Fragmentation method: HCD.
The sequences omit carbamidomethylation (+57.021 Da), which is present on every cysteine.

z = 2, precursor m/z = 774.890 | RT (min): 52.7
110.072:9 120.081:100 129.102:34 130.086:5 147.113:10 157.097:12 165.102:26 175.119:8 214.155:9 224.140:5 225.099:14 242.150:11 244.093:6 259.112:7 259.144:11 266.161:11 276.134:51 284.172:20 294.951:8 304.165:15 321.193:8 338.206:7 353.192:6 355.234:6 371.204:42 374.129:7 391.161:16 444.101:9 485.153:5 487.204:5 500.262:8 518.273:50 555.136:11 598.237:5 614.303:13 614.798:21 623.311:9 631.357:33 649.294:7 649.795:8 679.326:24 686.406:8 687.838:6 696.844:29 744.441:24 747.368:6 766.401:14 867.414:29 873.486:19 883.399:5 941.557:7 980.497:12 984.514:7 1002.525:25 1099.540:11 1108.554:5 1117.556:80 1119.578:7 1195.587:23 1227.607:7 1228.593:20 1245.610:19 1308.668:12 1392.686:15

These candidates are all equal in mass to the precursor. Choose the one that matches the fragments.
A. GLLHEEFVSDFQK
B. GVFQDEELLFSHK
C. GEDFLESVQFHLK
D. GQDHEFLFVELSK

Pick B, GVFQDEELLFSHK.

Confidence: 99%
Identified fragments:
  120.08 F immonium
  1117.56 y9
  276.13 int(FQ)
  518.27 y4
  371.20 y3
  129.10 a2
  631.36 y5
  696.84 y11++
  1002.53 y8
  744.44 y6
  614.80 y10-NH3++
  1228.59 y10-NH3
  284.17 y2
  873.49 y7
  1245.61 y10
  391.16 int(FQD)
  304.17 b3
  1392.69 y11
  225.10 int(SH)
  614.30 y10-H2O++
  157.10 b2
  266.16 y2-H2O
  1099.54 y9-H2O
  147.11 y1
  110.07 H immonium
  623.31 y10++
  500.26 y4-H2O
  1227.61 y10-H2O
  984.51 y8-H2O
  244.09 int(QD)
  687.84 y11-H2O++
  353.19 y3-H2O
  130.09 y1-NH3
  487.20 int(DEEL)
Probably co-isolated: QLISQIGNAMGYVR/2 at m/z 775.41, with y1 175.12, b2 242.15, b3 355.23, y8 867.41, y9 980.50, y10 1108.55, y11 1195.59, y12 1308.67